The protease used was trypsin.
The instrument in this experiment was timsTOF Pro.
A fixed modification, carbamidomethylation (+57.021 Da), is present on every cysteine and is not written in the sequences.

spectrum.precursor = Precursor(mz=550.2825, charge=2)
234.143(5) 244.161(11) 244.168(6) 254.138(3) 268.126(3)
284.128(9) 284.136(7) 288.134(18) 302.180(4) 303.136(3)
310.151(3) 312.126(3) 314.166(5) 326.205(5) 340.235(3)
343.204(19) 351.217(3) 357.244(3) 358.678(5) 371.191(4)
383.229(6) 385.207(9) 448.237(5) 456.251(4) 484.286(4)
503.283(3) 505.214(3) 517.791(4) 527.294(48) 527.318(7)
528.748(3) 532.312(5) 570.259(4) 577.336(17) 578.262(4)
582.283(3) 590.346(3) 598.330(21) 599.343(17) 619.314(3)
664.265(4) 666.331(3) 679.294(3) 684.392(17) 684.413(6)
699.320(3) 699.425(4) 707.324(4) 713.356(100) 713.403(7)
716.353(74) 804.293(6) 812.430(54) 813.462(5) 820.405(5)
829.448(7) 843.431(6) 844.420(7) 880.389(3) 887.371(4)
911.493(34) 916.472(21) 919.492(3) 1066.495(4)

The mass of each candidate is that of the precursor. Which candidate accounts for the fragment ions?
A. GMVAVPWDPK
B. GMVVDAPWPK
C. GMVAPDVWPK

Option B. Matching the b and y ions to the spectrum gives 5 for A, 8 for B and 5 for C.

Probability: 99%
Labelled peaks: 244.168 is y2, 527.294 is y4, 598.330 is y5, 713.356 is y6, 812.430 is y7, 911.493 is y8, 456.251 is y8 2+, 288.134 is b3, 284.136 is int PW, 385.207 is int VVDA